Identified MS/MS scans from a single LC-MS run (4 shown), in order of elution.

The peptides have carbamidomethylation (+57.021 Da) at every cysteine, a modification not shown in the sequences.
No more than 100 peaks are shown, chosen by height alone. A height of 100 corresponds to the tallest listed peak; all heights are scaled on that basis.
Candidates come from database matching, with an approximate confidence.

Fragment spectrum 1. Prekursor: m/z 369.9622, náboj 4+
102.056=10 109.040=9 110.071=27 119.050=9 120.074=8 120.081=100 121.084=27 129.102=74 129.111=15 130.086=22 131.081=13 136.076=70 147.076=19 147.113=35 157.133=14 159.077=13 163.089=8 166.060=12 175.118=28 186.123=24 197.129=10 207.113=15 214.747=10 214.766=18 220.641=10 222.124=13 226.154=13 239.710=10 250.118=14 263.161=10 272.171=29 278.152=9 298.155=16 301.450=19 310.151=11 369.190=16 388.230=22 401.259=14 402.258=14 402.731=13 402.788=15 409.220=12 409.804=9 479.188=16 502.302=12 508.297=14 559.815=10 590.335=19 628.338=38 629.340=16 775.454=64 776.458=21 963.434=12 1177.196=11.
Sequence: SSALSAGKPAVHVPR (prob. 0.90)
Modified residues: none
Elemental formula: C64H109N21O19
Taxon: Sus scrofa
Peak labels: {"175.118": "y1", "272.171": "y2", "186.123": "y3++", "508.297": "y4", "775.454": "y7", "388.230": "y7++", "590.335": "y5-NH3", "147.076": "a2", "110.071": "Imm-H", "129.111": "Imm-R", "776.458": "y7 M+1"}

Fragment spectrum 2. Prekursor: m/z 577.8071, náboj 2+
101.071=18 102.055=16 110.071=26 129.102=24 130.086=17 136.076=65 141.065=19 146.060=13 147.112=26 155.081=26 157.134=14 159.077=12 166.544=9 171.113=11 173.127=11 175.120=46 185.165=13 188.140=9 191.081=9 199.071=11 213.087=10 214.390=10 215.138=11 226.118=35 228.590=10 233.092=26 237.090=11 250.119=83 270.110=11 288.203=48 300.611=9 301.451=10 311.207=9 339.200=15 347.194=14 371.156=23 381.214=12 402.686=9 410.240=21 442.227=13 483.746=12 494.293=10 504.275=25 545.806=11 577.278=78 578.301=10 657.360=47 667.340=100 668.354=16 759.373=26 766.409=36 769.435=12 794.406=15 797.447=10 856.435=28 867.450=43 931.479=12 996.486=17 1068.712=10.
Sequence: IGQTSSSLSFK (prob. 0.90)
Modified residues: none
Elemental formula: C50H83N13O18
Peak labels: {"147.112": "y1", "381.214": "y3", "494.293": "y4", "668.354": "y6", "856.435": "y8", "171.113": "b2", "129.102": "y1-H2O", "130.086": "y1-NH3", "483.746": "y9-H2O++", "101.071": "Imm-Q"}
Likely co-fragmented peptide: GTETVYSEIR (2+, m/z 577.79): b2 159.077, y1 175.120, y2 288.203, y4 504.275, y5 667.340, y6 766.409, y7 867.450

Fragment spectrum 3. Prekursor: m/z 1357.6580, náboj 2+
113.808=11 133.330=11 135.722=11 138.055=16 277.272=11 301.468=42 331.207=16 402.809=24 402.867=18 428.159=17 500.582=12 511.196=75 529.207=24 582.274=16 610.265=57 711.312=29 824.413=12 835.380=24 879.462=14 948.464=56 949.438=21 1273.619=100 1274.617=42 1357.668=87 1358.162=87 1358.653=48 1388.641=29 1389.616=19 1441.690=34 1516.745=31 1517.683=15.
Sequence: (-17.03)-QCVGTVTLDQIKDPLDITCNEGVR (prob. 0.90)
Modified residues: cyclisation to pyroglutamate on the N-terminus
Elemental formula: C113H188N32O41S2
Peak labels: {"331.207": "y3", "835.380": "y7", "948.464": "y8", "1273.619": "y11", "1388.641": "y12", "1516.745": "y13", "879.462": "y15++", "428.159": "b4", "529.207": "b5", "1441.690": "b13", "511.196": "b5-H2O", "610.265": "b6-H2O", "711.312": "b7-H2O", "824.413": "b8-H2O", "1274.617": "y11 M+1"}

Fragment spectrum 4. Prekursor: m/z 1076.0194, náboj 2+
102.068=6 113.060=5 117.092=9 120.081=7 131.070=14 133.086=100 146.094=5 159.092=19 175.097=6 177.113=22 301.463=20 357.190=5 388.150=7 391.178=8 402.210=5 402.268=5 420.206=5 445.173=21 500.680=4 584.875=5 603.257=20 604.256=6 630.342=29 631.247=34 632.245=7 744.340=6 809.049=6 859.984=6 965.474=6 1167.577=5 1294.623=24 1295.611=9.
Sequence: (-17.03)-QEFGWLLPTMMGFPLSEGK (prob. 0.90)
Modified residues: cyclisation to pyroglutamate on the N-terminus
Elemental formula: C101H147N21O27S2
Peak labels: {"420.206": "y4", "630.342": "y6", "965.474": "y9", "1294.623": "y12", "388.150": "b3", "445.173": "b4", "631.247": "b5", "744.340": "b6", "603.257": "a5", "357.190": "internal GWL", "391.178": "internal FGW", "120.081": "Imm-F", "159.092": "Imm-W", "604.256": "a5 M+1", "632.245": "b5 M+1"}

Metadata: Species sampled: Sus scrofa domesticus. Proteolytic enzyme: trypsin. Fragmentation: HCD; instrument: Q Exactive HF.